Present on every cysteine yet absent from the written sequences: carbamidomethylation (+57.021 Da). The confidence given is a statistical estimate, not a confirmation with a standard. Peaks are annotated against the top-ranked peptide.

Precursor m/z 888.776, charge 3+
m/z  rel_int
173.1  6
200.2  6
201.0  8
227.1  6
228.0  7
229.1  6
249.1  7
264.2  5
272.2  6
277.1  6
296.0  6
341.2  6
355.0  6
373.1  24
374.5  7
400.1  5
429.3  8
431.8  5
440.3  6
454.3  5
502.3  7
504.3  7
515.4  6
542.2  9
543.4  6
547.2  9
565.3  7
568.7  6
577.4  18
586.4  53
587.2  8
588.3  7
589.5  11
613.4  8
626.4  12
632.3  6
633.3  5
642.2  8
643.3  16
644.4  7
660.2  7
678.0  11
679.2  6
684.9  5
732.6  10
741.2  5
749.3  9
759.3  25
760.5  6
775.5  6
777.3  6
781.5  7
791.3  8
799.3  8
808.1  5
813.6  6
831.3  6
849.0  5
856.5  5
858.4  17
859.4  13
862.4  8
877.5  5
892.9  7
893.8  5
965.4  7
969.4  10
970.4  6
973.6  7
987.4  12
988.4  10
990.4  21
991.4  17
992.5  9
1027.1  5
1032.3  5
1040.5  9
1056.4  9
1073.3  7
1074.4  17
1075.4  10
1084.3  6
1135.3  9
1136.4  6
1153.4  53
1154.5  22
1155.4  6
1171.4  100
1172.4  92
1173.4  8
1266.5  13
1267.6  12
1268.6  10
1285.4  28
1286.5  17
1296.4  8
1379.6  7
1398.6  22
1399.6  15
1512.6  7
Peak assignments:
y10: 1171.4
y10 isotope: 1172.4
b10: 1153.4
y10^2: 586.4
y11: 1285.4
y6: 759.3
y3: 373.1
y12: 1398.6
b9: 990.4
b10^2 or y10-18^2: 577.4
y7: 858.4
y9: 1074.4
y11 isotope: 1286.5
y11^2: 643.3
y12 isotope: 1399.6
b11: 1266.5
y8: 987.4
b11 isotope: 1267.6
y9 isotope: 1075.4
y8-18: 969.4
y9-18: 1056.4
b8: 862.4
b7: 791.3
b2: 201.0
b6-18: 660.2
b12: 1379.6
y4: 502.3
a2: 173.1
y6-18: 741.2
Peptide: ISFDSQLAQYILNPSEVEQEPEK
Conf.: high, 99%
Not ruled out: none in contention
PTMs: none
Chemical formula: C118H182N28O42
Calculated mass: 2663.2966 Da
Bonds covered: 14 of 22
From protein: DNA polymerase I (polA, D6GPI6)
Protein positions: 383-405
Protein's organism: Filifactor alocis
Residues whose order the peaks leave open: I1-S2, F3-L7, E18-Q19, P21-K23

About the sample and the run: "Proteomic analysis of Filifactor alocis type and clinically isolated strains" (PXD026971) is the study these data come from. Sampled organism(s): Filifactor alocis. Sample conditions: material: cells; medium: fastidious anaerobe agar; time: 3 days; extract: tryptic digest (PreOmics iST). Protein cleavage by trypsin. Tandem mass spectra were obtained on Orbitrap Fusion by means of HCD fragmentation. Low-resolution MS/MS; allow 0.5 m/z on fragment masses.